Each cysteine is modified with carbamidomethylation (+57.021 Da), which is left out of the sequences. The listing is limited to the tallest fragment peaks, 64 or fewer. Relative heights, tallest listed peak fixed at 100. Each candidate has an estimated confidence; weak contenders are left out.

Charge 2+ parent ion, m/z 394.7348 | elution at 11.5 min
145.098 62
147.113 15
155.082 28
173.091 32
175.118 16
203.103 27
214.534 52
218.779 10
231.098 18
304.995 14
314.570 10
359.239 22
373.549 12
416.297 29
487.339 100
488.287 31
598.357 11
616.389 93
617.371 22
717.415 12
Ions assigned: a2 (145.098), y1 (147.113), b2-H2O (155.082), b2 (173.091), internal TE-CO (203.103), internal TE (231.098), y3 (416.297), y4 (487.339), y5-H2O (598.357), y5 (616.389), y6 (717.415)
Interpretation: ATEAIRK
Probability correct: 0.98
Mods: none | Theoretical neutral mass: 787.4552 Da | Bond coverage: 5 of 6 | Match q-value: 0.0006 | Precursor neutral mass: 787.455 Da | Order not fixed by the main ion series: I5-R6

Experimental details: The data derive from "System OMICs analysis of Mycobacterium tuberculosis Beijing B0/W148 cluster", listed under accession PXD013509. Origin (species): Mycobacterium tuberculosis. The protease here was trypsin. Tandem mass spectra were obtained on Q Exactive.